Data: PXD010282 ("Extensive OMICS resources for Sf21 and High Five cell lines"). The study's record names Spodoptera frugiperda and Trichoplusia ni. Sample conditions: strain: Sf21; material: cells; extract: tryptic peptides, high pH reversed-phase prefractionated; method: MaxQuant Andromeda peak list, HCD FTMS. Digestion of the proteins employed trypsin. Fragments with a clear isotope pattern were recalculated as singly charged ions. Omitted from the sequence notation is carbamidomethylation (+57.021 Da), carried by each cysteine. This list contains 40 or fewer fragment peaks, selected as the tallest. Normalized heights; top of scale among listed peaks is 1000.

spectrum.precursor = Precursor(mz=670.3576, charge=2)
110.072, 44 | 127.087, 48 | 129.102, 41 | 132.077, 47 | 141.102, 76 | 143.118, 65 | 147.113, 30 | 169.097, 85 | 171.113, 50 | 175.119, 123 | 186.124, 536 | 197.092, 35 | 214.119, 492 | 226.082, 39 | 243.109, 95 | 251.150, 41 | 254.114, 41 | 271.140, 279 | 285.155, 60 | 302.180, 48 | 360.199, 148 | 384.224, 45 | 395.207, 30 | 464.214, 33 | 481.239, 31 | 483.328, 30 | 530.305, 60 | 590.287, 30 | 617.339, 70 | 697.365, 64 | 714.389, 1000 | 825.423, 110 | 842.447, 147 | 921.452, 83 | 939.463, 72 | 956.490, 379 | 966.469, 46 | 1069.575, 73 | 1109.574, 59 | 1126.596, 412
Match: NVGLNQPSGIGQR
Probability: 99%
Other candidates: none
Modified residues: none
Theoretical neutral mass: 1338.7004 Da
Precursor mass error: +0.2 ppm
Backbone bonds with an ion: 9 of 12
Observed mass: 1338.701 Da
Order not shown by the fragments: N1-V2, G9-I10, G11-Q12
Ions assigned: {"714.389": "y7", "186.124": "a2", "214.119": "b2", "1126.596": "y11", "956.490": "y9", "271.140": "b3", "360.199": "y3", "842.447": "y8", "175.119": "y1", "825.423": "y8-NH3", "243.109": "int. NQ", "1069.575": "y10", "939.463": "y9-NH3", "617.339": "y6", "143.118": "int. GL-CO", "697.365": "y7-NH3", "530.305": "y5", "285.155": "int. GLN", "1109.574": "y11-NH3", "171.113": "int. GL", "384.224": "b4", "254.114": "b3-NH3", "197.092": "b2-NH3", "481.239": "b5-NH3"}